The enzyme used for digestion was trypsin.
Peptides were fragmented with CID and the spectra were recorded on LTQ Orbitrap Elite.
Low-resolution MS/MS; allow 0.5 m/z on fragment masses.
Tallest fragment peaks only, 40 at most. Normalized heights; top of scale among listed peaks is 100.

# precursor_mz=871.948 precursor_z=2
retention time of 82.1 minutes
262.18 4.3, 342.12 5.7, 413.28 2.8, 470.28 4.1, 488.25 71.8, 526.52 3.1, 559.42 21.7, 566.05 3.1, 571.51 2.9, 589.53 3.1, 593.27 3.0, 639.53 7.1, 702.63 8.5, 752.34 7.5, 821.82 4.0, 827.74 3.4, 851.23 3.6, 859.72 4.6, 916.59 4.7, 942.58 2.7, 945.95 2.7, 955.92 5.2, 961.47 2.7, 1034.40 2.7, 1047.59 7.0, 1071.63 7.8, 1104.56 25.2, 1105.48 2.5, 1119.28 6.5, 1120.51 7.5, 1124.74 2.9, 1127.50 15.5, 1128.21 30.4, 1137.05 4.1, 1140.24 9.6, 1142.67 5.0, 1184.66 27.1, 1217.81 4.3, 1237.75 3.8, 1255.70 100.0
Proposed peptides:
#1 DIIAILGMDELAPEDK: confident
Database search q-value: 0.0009
Precursor neutral mass: 1741.881 Da
Order taken from the database: D1-A4, P13-E14, D15-K16
Annotated peaks: 262.18: y2, 413.28: b4, 470.28: y4-H2O, 488.25: y4, 526.52: b5, 559.42: y5, 639.53: b6, 916.59: y8, 942.58: b9, 1047.59: y9, 1071.63: b10, 1104.56: y10, 1105.48: y10 iso1, 1184.66: b11, 1237.75: b12-H2O, 1255.70: b12